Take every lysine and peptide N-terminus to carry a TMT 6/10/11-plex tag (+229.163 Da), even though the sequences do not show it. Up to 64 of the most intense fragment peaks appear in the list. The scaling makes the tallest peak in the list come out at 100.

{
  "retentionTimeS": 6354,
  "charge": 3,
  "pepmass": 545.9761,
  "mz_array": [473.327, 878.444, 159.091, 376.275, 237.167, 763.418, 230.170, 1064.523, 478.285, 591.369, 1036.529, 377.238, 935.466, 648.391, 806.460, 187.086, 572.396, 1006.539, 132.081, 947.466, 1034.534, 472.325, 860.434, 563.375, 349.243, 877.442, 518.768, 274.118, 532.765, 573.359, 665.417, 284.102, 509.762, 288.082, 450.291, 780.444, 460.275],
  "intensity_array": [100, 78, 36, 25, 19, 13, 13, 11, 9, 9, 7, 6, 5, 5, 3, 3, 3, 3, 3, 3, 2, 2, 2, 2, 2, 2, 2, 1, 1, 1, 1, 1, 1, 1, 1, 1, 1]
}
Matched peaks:
y(1) +K 376.275
y(2) +P 473.327
y(2)(2+) 237.167
y(3) +V 572.396
b(1) +F 377.238
b(2) +T 478.285
b(3) +L 591.369
b(4) +G 648.391
b(5) +D 763.418
b(6) +D 878.444
b(7) +W 1064.523
b(2)-H2O 460.275
b(3)-H2O 573.359
b(6)-H2O 860.434
a(1) 349.243
a(2) 450.291
a(3) 563.375
a(7) 1036.529
internal-GDD 288.082
Imm-W 159.091
cleaved tag 230.170
Best candidate: FTLGDDWVPK
How sure: 0.99
Modifications: only the fixed ones | Cleavages seen: 9 of 9 | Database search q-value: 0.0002 | Organism: Drosophila melanogaster | Observed mass: 1634.906 Da | Order not fixed by the main ion series: none

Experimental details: Species sampled: Drosophila melanogaster. Experimental condition: run type: fraction series; strain: w1118; material: thorax (skeletal muscle), male; mixed conditions: age 1 week and 8 weeks; fraction: 1. The enzyme used for digestion was trypsin. Note that the data were acquired on Orbitrap Fusion with HCD fragmentation.